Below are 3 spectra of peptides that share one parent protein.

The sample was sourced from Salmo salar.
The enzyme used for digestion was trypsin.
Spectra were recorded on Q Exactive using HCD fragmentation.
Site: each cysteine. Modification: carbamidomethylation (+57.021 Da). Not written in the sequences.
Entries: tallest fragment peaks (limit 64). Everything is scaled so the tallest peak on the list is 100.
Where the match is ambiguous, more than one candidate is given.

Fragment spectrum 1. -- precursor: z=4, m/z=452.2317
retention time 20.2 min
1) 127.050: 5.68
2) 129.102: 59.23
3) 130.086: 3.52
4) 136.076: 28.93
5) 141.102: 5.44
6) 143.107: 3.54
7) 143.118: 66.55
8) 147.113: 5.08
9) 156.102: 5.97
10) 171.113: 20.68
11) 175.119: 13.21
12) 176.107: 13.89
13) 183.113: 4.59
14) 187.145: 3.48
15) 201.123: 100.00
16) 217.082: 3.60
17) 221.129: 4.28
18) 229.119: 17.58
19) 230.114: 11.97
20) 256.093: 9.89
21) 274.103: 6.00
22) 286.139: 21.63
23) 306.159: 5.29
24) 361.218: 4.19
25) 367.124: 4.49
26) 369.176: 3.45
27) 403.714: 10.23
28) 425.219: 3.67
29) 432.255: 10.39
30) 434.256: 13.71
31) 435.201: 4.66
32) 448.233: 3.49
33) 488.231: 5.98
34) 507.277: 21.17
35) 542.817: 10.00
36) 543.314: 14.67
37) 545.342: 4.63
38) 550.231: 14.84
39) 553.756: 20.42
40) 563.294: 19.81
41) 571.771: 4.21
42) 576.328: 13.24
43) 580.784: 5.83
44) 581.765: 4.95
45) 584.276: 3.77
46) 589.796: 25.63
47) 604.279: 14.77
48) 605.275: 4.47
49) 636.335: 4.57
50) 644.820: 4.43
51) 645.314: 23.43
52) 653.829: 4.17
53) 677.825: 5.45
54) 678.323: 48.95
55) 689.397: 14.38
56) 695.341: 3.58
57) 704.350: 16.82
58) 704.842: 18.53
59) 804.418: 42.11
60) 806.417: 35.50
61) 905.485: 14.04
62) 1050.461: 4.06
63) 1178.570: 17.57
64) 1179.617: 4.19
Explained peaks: 147.113 y1; 434.256 y3; 563.294 y4; 678.323 y5; 806.417 y6; 403.714 y6^2; 905.485 y7; 1178.570 y10; 589.796 y10^2; 653.829 y11^2; 704.350 y12^2; 171.113 b2; 286.139 b3; 129.102 y1-H2O; 130.086 y1-NH3; 580.784 y10-H2O^2; 644.820 y11-H2O^2; 645.314 y11-NH3^2; 695.341 y12-H2O^2; 677.825 b13-H2O^2; 143.118 a2; 256.093 int GSE-H2O; 274.103 int GSE
Proposed peptide: AVDITQGSEVKDEMRK
Probability: 0.99

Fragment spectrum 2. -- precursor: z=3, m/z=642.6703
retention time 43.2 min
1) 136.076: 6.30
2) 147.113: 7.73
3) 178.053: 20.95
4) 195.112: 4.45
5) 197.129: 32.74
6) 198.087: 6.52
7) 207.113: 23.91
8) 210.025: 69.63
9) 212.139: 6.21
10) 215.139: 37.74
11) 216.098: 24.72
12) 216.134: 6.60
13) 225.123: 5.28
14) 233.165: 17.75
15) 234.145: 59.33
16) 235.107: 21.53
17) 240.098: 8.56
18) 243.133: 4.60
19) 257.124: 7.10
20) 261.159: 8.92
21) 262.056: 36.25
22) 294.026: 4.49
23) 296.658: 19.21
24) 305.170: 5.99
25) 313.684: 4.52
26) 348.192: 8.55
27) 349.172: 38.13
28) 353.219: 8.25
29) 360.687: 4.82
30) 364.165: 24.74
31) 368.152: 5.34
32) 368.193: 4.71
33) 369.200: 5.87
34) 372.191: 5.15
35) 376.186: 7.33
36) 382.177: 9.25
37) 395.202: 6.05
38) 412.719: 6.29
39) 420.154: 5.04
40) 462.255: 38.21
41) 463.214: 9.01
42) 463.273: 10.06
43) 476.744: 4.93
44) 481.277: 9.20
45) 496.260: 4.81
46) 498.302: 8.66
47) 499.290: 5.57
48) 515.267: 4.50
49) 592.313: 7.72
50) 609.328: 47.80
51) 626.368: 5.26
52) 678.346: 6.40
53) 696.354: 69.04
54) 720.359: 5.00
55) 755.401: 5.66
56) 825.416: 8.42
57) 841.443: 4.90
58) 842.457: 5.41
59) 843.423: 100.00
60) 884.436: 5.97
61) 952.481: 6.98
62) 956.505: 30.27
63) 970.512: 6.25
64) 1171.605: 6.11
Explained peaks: 147.113 y1; 234.145 y2; 349.172 y3; 462.255 y4; 609.328 y5; 305.170 y5^2; 696.354 y6; 843.423 y7; 956.505 y8; 1171.605 y10; 243.133 b2; 499.290 b4; 755.401 b6; 970.512 b8; 216.134 y2-H2O; 296.658 y5-NH3^2; 678.346 y6-H2O; 225.123 b2-H2O; 353.219 b3-H2O; 481.277 b4-H2O; 369.200 b6-H2O^2; 825.416 b7-NH3; 412.719 b7-H2O^2; 952.481 b8-H2O; 476.744 b8-H2O^2; 215.139 a2; 198.087 int QS-H2O; 207.113 int FS-CO; 216.098 int QS; 233.165 int IF-CO; 235.107 int FS; 257.124 int QQ; 261.159 int IF; 348.192 int IFS; 364.165 int FSF-H2O; 376.186 int FLD; 382.177 int FSF; 498.302 int LKQQ
Proposed peptide: ELKQQQSQIFSFLDSK
Probability: 0.99

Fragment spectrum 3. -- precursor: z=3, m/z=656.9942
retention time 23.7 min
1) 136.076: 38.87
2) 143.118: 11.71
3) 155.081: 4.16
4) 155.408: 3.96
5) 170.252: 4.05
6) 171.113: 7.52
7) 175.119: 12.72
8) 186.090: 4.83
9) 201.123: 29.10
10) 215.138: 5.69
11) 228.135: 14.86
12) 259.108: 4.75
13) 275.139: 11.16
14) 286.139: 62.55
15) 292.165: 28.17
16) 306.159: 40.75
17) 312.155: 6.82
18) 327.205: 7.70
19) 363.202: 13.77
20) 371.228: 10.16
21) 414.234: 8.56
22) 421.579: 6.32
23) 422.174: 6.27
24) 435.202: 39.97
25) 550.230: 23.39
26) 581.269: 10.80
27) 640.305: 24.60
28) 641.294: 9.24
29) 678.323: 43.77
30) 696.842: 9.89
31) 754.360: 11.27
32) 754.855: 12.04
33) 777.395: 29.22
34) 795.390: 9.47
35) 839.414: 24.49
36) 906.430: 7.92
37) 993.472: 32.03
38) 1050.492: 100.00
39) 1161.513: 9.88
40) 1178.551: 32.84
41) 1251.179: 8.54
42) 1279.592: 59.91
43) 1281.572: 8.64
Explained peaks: 175.119 y1; 306.159 y2; 435.202 y3; 550.230 y4; 678.323 y5; 777.395 y6; 906.430 y7; 993.472 y8; 1050.492 y9; 1178.551 y10; 1279.592 y11; 640.305 y11^2; 696.842 y12^2; 754.360 y13^2; 839.414 y15^2; 292.165 b2; 363.202 b3; 1161.513 y10-NH3; 581.269 y10-NH3^2; 795.390 y14-NH3^2; 275.139 b2-NH3; 143.118 int AV-CO; 171.113 int AV; 215.138 int IT; 286.139 int AVD; 414.234 int KAVD; 136.076 Y immonium; 754.855 y13^2 isotope
Proposed peptide: YKAVDITQGSEVKDEMR
Probability: 0.99

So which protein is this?
SH3 domain-binding glutamic acid-rich-like protein 3 (SH3L3, B5X6G0).

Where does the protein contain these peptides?
ELKQQQSQIFSFLDSK (15-30), YKAVDITQGSEVKDEMR (34-50), AVDITQGSEVKDEMRK (36-51).

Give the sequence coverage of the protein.
34 of 91 residues covered (37%).